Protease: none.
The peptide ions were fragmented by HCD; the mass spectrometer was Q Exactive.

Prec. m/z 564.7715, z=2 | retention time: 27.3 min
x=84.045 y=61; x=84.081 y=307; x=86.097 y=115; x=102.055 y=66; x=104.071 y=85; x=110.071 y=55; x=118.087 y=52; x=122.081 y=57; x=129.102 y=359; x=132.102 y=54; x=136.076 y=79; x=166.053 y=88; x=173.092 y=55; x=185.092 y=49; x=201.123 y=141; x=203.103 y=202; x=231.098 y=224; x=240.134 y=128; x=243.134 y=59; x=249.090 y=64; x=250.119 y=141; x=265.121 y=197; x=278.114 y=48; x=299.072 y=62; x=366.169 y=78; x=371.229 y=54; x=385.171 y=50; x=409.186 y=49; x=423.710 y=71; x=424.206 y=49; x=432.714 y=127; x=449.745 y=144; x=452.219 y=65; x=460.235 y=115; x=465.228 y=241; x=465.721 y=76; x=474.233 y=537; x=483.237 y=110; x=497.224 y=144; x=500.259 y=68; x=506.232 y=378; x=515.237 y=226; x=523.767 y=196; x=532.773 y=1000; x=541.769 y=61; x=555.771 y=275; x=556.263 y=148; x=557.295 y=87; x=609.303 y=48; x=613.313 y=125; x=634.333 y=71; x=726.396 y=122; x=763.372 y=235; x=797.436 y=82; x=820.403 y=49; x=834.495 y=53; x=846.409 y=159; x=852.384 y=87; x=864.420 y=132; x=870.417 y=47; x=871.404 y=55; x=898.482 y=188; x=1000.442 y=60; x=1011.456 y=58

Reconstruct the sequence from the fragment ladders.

The precursor ion (m/z 564.7715, charge 2+) has a neutral mass of 1127.528 Da.

Reading the y ions from the C-terminus, with water plus a proton (19.018) as the start:
y1 118.087: +99.069 = V
y2 265.121: +147.034 = M(+15.99)
y3 366.169: +101.048 = T
y(n) 871.404: +505.235 = a stretch that the mass alone does not identify
y(n) 1000.442: +129.038 = E
What is left from the last y ion to MH+: 128.09 = K

For the b series, read from the N-terminus and start from a proton (1.007):
b(n) 634.333: +633.326 = a stretch that the mass alone does not identify
b(n) 763.372: +129.039 = E
b(n) 864.420: +101.048 = T
b(n) 1011.456: +147.036 = M(+15.99)
Subtract the last b ion from the whole peptide (MH+, less water): 99.07 = V

Given the precursor mass, the b ion at 634.333 and the y ion at 871.404 break bonds that are 376.19 apart: a stretch that the mass alone does not identify

Result: KE(376.19 Da)ETM[+15.9949]V, incomplete where a mass is shown.

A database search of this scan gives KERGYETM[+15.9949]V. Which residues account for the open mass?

Gap 376.19 -> RGY (376.186)
Total: 1127.528 Da calculated, 1127.528 Da from the precursor.

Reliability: 99%
Ion assignments: parent-CH4SO(2+) = 532.773; b8(2+) = 506.232; immonium K-NH3 = 84.081; parent-H2O(2+) = 555.771; b6 = 763.372; y2 = 265.121; b7-H2O = 846.409; parent-NH3(2+) = 556.263; b8-H2O(2+) = 497.224; y2-CH4SO = 201.123; b7 = 864.420; b2-H2O = 240.134; b7(2+) = 432.714; immonium Y = 136.076; y3 = 366.169; b5 = 634.333; b7-H2O(2+) = 423.710; immonium E = 102.055; immonium E-H2O = 84.045; y8 = 1000.442; b8 = 1011.456; y7 = 871.404; y1 = 118.087; b7-NH3(2+) = 424.206